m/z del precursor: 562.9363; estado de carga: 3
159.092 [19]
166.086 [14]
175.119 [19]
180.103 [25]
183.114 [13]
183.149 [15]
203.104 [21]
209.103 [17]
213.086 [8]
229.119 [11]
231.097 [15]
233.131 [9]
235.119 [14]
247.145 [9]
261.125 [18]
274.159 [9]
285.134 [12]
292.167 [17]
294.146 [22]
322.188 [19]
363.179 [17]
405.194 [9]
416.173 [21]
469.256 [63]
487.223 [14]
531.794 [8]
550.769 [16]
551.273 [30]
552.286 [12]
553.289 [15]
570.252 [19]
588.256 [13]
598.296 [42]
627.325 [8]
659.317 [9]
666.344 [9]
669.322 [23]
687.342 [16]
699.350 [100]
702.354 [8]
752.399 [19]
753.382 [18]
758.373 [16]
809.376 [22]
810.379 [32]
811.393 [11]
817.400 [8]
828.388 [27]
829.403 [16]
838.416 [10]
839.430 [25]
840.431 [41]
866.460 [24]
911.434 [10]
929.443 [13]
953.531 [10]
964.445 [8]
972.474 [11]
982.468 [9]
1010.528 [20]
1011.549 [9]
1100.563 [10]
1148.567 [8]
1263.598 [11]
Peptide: MFHATVATETEFFR, confident
Mods: none
Molecular formula: C77H111N19O22S
Theoretical neutral mass: 1685.7872 Da
Error: -0.1 ppm
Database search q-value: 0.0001
Assignments: 699.350 -> y5, 469.256 -> y3, 598.296 -> y4, 810.379 -> y6-H2O, 828.388 -> y6, 669.322 -> b6-H2O, 416.173 -> b3, 322.188 -> y2, 570.252 -> b5-H2O, 175.119 -> y1, 758.373 -> b7, 588.256 -> b5, 929.443 -> y7, 911.434 -> y7-H2O, 982.468 -> y8-H2O

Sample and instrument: Species: Mus musculus. Digestion of the proteins employed trypsin. For these measurements the instrument was Orbitrap Exploris 480 and fragmentation was done by HCD.